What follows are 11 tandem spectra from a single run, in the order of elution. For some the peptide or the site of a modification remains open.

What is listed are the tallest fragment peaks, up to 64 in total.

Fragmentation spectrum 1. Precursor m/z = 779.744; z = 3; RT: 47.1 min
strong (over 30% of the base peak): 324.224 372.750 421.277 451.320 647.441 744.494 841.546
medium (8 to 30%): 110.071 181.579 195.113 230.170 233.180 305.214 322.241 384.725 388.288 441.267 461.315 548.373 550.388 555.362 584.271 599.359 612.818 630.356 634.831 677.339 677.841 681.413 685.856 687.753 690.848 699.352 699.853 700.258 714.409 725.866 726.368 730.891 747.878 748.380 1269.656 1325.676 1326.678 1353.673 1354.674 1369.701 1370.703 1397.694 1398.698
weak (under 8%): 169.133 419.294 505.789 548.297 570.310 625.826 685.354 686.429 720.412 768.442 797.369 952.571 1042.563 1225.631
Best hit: (tmtpro)-RHTS(ph)LEEEEPPPVK(tmtpro) with an M+1 precursor (70%) / (tmtpro)-RHT(ph)SLEEEEPPPVK(tmtpro) with an M+1 precursor (30%)
Positional isomers that this scan does not fully resolve.
Annotated peaks for the first candidate: y1 = 451.320 | y2 = 550.388 | y3 = 647.441 | y3²⁺ = 324.224 | y4 = 744.494 | y4²⁺ = 372.750 | y5 = 841.546 | y5²⁺ = 421.277 | b1 = 461.315 | y6-H2O = 952.571 | b3-H2O = 681.413 | b4-H3PO4 = 768.442 | b4-H3PO4²⁺ = 384.725 | b5-H3PO4²⁺ = 441.267 | b6-H3PO4²⁺ = 505.789 | b7-H3PO4²⁺ = 570.310 | b8-H3PO4²⁺ = 634.831 | b9-H3PO4 = 1397.694 | b9-H3PO4²⁺ = 699.352 | b10-H3PO4²⁺ = 747.878 | internal PP = 195.113 | immonium H = 110.071 | cleaved tag = 305.214 | b9-H3PO4²⁺ M+1 = 699.853 | b10-H3PO4²⁺ M+1 = 748.380 | b9-H3PO4 M+1 = 1398.698

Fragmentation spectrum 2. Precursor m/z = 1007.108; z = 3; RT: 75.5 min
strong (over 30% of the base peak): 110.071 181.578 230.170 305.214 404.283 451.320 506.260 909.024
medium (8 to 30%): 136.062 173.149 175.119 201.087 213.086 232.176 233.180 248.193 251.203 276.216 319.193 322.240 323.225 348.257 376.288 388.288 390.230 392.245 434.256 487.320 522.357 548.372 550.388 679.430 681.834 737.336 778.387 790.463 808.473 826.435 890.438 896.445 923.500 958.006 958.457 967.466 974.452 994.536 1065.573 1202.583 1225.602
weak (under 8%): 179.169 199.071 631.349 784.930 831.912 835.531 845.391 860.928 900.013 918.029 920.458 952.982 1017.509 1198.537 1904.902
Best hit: (tmtpro)-VM(ox)SS(ph)S(ph)NPDLTGSHC(cam)AADEEVK(tmtpro) with an M+1 precursor (30%) / (tmtpro)-VM(ox)S(ph)SS(ph)NPDLTGSHC(cam)AADEEVK(tmtpro) with an M+1 precursor (30%) / (tmtpro)-VM(ox)S(ph)S(ph)SNPDLTGSHC(cam)AADEEVK(tmtpro) with an M+1 precursor (30%)
Positional isomers that this scan does not fully resolve.
Annotated peaks for the first candidate: y1 = 451.320 | y2 = 550.388 | y3 = 679.430 | y4 = 808.473 | y5 = 923.500 | y6 = 994.536 | y7 = 1065.573 | y8 = 1225.602 | y9²⁺ = 681.834 | y13²⁺ = 860.928 | b1 = 404.283 | y4-H2O = 790.463 | y15-NH3²⁺ = 958.457 | b2-CH4SO = 487.320 | a1 = 376.288 | immonium H = 110.071 | cleaved tag = 305.214

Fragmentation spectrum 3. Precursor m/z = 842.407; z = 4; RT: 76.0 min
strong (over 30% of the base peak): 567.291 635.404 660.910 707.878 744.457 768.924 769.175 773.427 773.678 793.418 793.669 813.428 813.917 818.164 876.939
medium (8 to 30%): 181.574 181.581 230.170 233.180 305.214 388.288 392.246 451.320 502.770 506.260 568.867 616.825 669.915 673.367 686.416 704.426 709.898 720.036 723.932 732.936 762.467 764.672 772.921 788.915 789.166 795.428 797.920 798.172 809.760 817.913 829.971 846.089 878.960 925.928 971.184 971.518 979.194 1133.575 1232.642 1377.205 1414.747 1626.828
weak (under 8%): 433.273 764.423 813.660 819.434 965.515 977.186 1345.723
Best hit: (tmtpro)-SPERTEEVLS(ph)PDGS(ph)PSK(tmtpro)S(ph)PSK(tmtpro) (98%)
Annotated peaks: y1 = 451.320 | y3 = 635.404 | y7²⁺ = 709.898 | b1 = 392.246 | b6²⁺ = 502.770 | b7 = 1133.575 | b7²⁺ = 567.291 | b8 = 1232.642 | b8²⁺ = 616.825 | b9 = 1345.723 | b9²⁺ = 673.367 | y4-H3PO4 = 704.426 | y5-H3PO4²⁺ = 568.867 | y7-H3PO4²⁺ = 660.910 | y9-H3PO4²⁺ = 772.921 | y11-H3PO4²⁺ = 878.960 | b10-H3PO4 = 1414.747 | b10-H3PO4²⁺ = 707.878 | b12-H3PO4 = 1626.828 | b12-H3PO4²⁺ = 813.917 | b14-H3PO4²⁺ = 925.928 | precursor-H3PO4⁴⁺ = 817.913 | cleaved tag = 305.214 | precursor-H3PO4⁴⁺ M+1 = 818.164

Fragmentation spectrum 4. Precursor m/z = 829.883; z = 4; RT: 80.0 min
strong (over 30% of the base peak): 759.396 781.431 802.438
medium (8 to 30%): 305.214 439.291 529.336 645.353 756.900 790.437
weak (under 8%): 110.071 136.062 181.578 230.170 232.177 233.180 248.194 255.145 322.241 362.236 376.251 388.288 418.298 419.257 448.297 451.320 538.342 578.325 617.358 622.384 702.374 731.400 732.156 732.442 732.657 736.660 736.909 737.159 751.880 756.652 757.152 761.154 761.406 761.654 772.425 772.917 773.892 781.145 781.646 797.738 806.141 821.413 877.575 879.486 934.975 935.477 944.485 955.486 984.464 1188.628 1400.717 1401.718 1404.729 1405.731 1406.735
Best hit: (tmtpro)-AK(tmtpro)S(ph)PT(ph)PSLS(ph)PARNS(ph)DQEGGGK(tmtpro) (40%) / (tmtpro)-AK(tmtpro)S(ph)PT(ph)PS(ph)LS(ph)PARNSDQEGGGK(tmtpro) (25%) / (tmtpro)-AK(tmtpro)S(ph)PTPS(ph)LS(ph)PARNS(ph)DQEGGGK(tmtpro) (10%) / (tmtpro)-AK(tmtpro)S(ph)PT(ph)PS(ph)LSPARNS(ph)DQEGGGK(tmtpro) (10%) / none of these (15%)
Positional isomers that this scan does not fully resolve.
Annotated peaks for the first candidate: y1 = 451.320 | y4 = 622.384 | y6 = 879.486 | b1 = 376.251 | y11-H3PO4 = 1404.729 | b3-H3PO4 = 877.575 | b3-H3PO4²⁺ = 439.291 | b5-H3PO4²⁺ = 578.325 | cleaved tag = 305.214 | y11-H3PO4 M+1 = 1405.731 | y11-H3PO4 M+2 = 1406.735

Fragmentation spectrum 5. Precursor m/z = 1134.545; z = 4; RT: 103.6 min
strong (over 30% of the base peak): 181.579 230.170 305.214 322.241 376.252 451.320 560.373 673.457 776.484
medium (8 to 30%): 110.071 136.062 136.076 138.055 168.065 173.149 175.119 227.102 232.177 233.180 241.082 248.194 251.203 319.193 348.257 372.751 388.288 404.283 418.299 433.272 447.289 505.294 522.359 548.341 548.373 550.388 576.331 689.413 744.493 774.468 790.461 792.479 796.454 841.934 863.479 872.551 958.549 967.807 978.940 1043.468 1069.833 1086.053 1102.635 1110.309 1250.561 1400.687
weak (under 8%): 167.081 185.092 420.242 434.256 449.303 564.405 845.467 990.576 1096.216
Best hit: (tmtpro)-AALLAQY(ph)ADVTDEEDEADK(tmtpro)K(tmtpro)DDAGASTANVSSDR with an M+1 precursor (70%) / (tmtpro)-AALLAQY(ph)ADVTDEEDEADK(tmtpro)K(tmtpro)DDAGASTAN(deam)VSSDR (15%) / none of these (15%)
Deamidation and a 13C precursor both add about 1 Da.
Annotated peaks for the first candidate: y1 = 175.119 | y13 = 1250.561 | b1 = 376.252 | b2 = 447.289 | b3 = 560.373 | b4 = 673.457 | b5 = 744.493 | b6 = 872.551 | a1 = 348.257 | immonium Y = 136.076 | cleaved tag = 305.214

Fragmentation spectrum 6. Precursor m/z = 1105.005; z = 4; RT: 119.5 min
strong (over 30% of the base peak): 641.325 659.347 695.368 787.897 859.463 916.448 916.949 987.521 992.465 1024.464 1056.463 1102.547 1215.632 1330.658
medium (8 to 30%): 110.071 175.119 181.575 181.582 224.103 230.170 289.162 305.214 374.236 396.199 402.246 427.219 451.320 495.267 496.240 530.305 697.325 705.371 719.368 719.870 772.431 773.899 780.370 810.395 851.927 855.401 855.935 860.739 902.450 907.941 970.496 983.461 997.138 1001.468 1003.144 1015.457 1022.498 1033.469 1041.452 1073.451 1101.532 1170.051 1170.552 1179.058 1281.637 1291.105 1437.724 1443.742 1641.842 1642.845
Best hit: (tmtpro)-FQDDRVTN(deam)GVHQEPNTGSS(ph)PGS(ph)PTLDIDQSIEQLNR (90%)
Annotated peaks: y1 = 175.119 | y2 = 289.162 | y3 = 402.246 | y4 = 530.305 | y5 = 659.347 | y6 = 772.431 | y7 = 859.463 | y8 = 987.521 | y9 = 1102.547 | y10 = 1215.632 | y11 = 1330.658 | y12 = 1443.742 | y14 = 1641.842 | b3 = 695.368 | b4 = 810.395 | b8 = 1281.637 | b8²⁺ = 641.325 | b10 = 1437.724 | b10²⁺ = 719.368 | b11²⁺ = 787.897 | b12²⁺ = 851.927 | b13²⁺ = 916.448 | y8-NH3 = 970.496 | y15-H3PO4²⁺ = 855.935 | y18-H2O²⁺ = 1056.463 | b13-NH3²⁺ = 907.941 | b19-H3PO4²⁺ = 1179.058 | internal PTLD = 427.219 | immonium H = 110.071 | cleaved tag = 305.214 | b10²⁺ M+1 = 719.870 | b13²⁺ M+1 = 916.949 | y14 M+1 = 1642.845

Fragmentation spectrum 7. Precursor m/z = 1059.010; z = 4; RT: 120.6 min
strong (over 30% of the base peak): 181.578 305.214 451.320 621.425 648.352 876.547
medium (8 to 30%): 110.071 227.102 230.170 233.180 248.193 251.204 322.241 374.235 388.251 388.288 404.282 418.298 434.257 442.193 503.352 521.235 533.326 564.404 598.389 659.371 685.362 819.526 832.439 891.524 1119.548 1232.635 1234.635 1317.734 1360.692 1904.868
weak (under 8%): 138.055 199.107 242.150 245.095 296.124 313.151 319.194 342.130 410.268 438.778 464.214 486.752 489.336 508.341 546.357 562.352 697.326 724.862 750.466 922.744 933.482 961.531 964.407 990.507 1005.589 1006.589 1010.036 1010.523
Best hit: (tmtpro)-EVDPSTGELQS(ph)LQM(ox)PESEGPSSLDPSQEGPTGLK(tmtpro) with an M+2 precursor (35%) / (tmtpro)-EVDPSTGELQSLQM(ox)PES(ph)EGPSSLDPSQEGPTGLK(tmtpro) with an M+2 precursor (20%) / (tmtpro)-EVDPSTGELQSLQM(ox)PESEGPS(ph)SLDPSQEGPTGLK(tmtpro) with an M+2 precursor (20%) / (tmtpro)-EVDPSTGELQSLQM(ox)PESEGPSS(ph)LDPSQEGPTGLK(tmtpro) with an M+2 precursor (15%)
Positional isomers that this scan does not fully resolve.
Annotated peaks for the first candidate: y1 = 451.320 | y2 = 564.404 | y3 = 621.425 | y5 = 819.526 | y5²⁺ = 410.268 | y6 = 876.547 | y6²⁺ = 438.778 | y7 = 1005.589 | y10 = 1317.734 | y10²⁺ = 659.371 | b1 = 434.257 | b2 = 533.326 | b3 = 648.352 | b5 = 832.439 | b6 = 933.482 | b7 = 990.507 | b8 = 1119.548 | b9 = 1232.635 | b10 = 1360.692 | internal PT = 199.107 | internal PE = 227.102 | internal LQ = 242.150 | internal M(ox)P = 245.095 | internal PSQ = 313.151 | internal PSQE = 442.193 | cleaved tag = 305.214 | y7 M+1 = 1006.589

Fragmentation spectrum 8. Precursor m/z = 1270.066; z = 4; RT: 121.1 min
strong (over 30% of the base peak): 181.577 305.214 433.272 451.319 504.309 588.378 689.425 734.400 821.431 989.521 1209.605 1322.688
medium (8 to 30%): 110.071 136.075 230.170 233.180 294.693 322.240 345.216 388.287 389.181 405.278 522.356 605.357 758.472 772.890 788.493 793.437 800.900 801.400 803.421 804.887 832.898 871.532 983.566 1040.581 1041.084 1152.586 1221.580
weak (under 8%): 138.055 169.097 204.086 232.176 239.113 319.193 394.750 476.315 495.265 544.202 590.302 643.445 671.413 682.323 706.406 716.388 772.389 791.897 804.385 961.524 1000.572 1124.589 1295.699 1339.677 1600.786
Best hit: (tmtpro)-QATESPAYGIPLK(tmtpro)DGS(ph)EQT(ph)DEEAEGPFS(ph)DDEM(ox)VTHK(tmtpro) (85%) / none of these (15%)
Annotated peaks: y1 = 451.319 | y2 = 588.378 | y2²⁺ = 294.693 | y3 = 689.425 | y3²⁺ = 345.216 | y4 = 788.493 | y4²⁺ = 394.750 | y7²⁺ = 590.302 | b1 = 433.272 | b2 = 504.309 | b3 = 605.357 | b4 = 734.400 | b5 = 821.431 | b7 = 989.521 | b8 = 1152.586 | b9 = 1209.605 | b10 = 1322.688 | b14²⁺ = 1040.581 | y3-H2O = 671.413 | y5-CH4SO = 871.532 | y6-CH4SO = 1000.572 | y9-H3PO4²⁺ = 682.323 | y11-H3PO4²⁺ = 804.385 | y12-H3PO4²⁺ = 832.898 | b4-H2O = 716.388 | b5-H2O = 803.421 | a1 = 405.278 | a2 = 476.315 | a4 = 706.406 | a5 = 793.437 | a7 = 961.524 | a8 = 1124.589 | internal PA = 169.097 | internal TH = 239.113 | internal PAYG = 389.181 | internal PLK(tmtpro) = 643.445 | internal PLK(tmtpro)D = 758.472 | immonium H = 110.071 | immonium Y = 136.075 | cleaved tag = 305.214 | y11-H3PO4²⁺ M+1 = 804.887 | b14²⁺ M+1 = 1041.084

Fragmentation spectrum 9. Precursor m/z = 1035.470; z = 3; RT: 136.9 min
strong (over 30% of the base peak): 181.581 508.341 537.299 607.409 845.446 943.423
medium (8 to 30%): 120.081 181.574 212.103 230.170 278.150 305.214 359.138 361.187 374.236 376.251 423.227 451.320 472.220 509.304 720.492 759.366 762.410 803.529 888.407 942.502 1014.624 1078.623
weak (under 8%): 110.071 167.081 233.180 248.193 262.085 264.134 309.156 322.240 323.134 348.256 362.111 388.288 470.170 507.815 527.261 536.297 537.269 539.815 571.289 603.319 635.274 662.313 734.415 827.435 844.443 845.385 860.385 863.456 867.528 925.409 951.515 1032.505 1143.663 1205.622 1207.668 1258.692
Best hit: (tmtpro)-S(ph)YPQT(ph)PPPS(ph)PSVDEPNM(ox)LVGK(tmtpro) (75%) / (tmtpro)-S(ph)YPQT(ph)PPPSPS(ph)VDEPNM(ox)LVGK(tmtpro) (15%) / (tmtpro)-S(ph)YPQTPPPS(ph)PS(ph)VDEPNM(ox)LVGK(tmtpro) (10%)
Positional isomers that this scan does not fully resolve.
Annotated peaks for the first candidate: y1 = 451.320 | y2 = 508.341 | y3 = 607.409 | y4 = 720.492 | y5 = 867.528 | y7 = 1078.623 | y7²⁺ = 539.815 | y8 = 1207.668 | y16²⁺ = 1032.505 | b2 = 635.274 | b4 = 860.385 | y5-CH4SO = 803.529 | y7-CH4SO = 1014.624 | y7-CH4SO²⁺ = 507.815 | y8-CH4SO = 1143.663 | y9-CH4SO = 1258.692 | b2-H3PO4 = 537.299 | b4-H3PO4 = 762.410 | b5-H3PO4 = 943.423 | internal PN = 212.103 | internal NM(ox) = 262.085 | internal PNM(ox) = 359.138 | internal PPS(ph) = 362.111 | internal PNM(ox)L = 472.220 | internal PNM(ox)LV = 571.289 | cleaved tag = 305.214

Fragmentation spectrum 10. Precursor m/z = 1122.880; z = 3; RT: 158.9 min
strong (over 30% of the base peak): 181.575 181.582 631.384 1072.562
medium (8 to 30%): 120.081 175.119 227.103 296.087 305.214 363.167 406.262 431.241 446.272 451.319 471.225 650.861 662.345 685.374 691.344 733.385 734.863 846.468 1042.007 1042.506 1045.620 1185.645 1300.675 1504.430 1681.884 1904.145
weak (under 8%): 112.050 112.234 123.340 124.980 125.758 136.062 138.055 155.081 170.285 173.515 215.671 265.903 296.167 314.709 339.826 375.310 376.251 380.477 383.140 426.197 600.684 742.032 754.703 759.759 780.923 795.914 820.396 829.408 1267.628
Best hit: (tmtpro)-TRS(ph)PDVISSASTALS(ph)QDIPEIASEALSR with an M+1 precursor (60%) / (tmtpro)-TRS(ph)PDVISSAS(ph)TALSQDIPEIASEALSR with an M+1 precursor (10%) / (tmtpro)-TRSPDVIS(ph)SASTALS(ph)QDIPEIASEALSR with an M+1 precursor (5%) / (tmtpro)-TRS(ph)PDVISSAST(ph)ALSQDIPEIASEALSR with an M+1 precursor (5%) / none of these (20%)
Positional isomers that this scan does not fully resolve.
Annotated peaks for the first candidate: y1 = 175.119 | y4 = 446.272 | y6 = 662.345 | y7 = 733.385 | y8 = 846.468 | y10 = 1072.562 | y11 = 1185.645 | y12 = 1300.675 | b1 = 406.262 | b5²⁺ = 471.225 | b13²⁺ = 829.408 | y16-H3PO4 = 1681.884 | b3-H3PO4 = 631.384 | b10-H3PO4²⁺ = 650.861 | b10-NH3²⁺ = 691.344 | b13-H2O²⁺ = 820.396 | b17-H3PO4²⁺ = 1042.007 | internal PE = 227.103 | cleaved tag = 305.214 | b17-H3PO4²⁺ M+1 = 1042.506

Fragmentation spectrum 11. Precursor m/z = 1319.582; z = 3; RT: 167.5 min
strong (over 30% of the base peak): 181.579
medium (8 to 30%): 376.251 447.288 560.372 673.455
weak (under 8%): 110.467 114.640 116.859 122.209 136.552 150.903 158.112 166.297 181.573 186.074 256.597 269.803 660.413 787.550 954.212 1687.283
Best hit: (tmtpro)-AALIPAGLS(ph)DGQFYS(ph)PPESEAGS(ph)EEEAEEK(tmtpro) (15%) / (tmtpro)-AALIPAGLS(ph)DGQFYS(ph)PPES(ph)EAGSEEEAEEK(tmtpro) (10%) / (tmtpro)-AALIPAGLSDGQFYS(ph)PPES(ph)EAGS(ph)EEEAEEK(tmtpro) (10%) / (tmtpro)-AALIPAGLS(ph)DGQFY(ph)S(ph)PPESEAGSEEEAEEK(tmtpro) (5%) / none of these (60%)
Positional isomers that this scan does not fully resolve.
Annotated peaks for the first candidate: b1 = 376.251 | b2 = 447.288 | b3 = 560.372 | b4 = 673.455

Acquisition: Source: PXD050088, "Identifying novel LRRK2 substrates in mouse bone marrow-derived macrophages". The sample was obtained from Mus musculus. The study asks how the Parkinson's disease-linked LRRK2 G2019S variant, and a kinase-dead D1994A mutant, change LRRK2 substrate phosphorylation in mouse bone marrow-derived macrophages after lysosomal damage. Wild-type and mutant macrophages, untreated or treated with LLOMe, were compared by TMTpro 16-plex proteomics and phosphoproteomics with four replicates per condition. The digesting enzyme was trypsin. These are HCD spectra acquired on Orbitrap Eclipse.